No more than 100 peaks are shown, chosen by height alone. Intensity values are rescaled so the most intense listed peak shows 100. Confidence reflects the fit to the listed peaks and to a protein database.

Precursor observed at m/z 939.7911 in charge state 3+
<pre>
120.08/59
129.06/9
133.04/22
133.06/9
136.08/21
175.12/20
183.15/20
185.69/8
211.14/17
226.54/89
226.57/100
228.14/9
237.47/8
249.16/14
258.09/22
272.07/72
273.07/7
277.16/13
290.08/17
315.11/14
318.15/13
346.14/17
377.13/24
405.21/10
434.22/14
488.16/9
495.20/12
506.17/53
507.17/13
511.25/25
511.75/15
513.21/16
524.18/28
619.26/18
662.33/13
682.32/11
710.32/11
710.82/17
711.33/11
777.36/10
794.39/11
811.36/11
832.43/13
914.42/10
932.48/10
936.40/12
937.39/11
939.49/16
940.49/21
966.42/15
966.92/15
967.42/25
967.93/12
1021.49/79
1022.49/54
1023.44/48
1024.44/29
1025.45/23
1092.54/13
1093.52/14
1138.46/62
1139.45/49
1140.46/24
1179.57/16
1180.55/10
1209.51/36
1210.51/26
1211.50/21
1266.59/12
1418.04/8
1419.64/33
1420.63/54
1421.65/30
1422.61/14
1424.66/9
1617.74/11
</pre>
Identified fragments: 405.21 is y5; 682.32 is y7; 811.36 is y8; 1021.49 is y10; 511.25 is y10^2; 1092.54 is y11; 1179.57 is y12; 1266.59 is y13; 277.16 is b2; 832.43 is b7; 1421.65 is b13-17; 249.16 is a2; 120.08 is immonium F; 136.08 is immonium Y; 511.75 is y10^2 isotope; 1022.49 is y10 isotope
ID: LYEAQNIVDGSFTLSSAPLENYGGSGK - 90%
Molecular formula: C124H189N31O44
Theoretical neutral mass: 2816.3505 Da
Share of listed intensity explained: 23%
Bonds covered: 9 of 26
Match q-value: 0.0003

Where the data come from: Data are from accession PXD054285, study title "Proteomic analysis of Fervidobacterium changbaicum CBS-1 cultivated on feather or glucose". The sample derives from Fervidobacterium changbaicum. The sample: strain: CBS-1; genome: CP026721. The protease used was trypsin. Analysis was carried out on Orbitrap Exploris 480.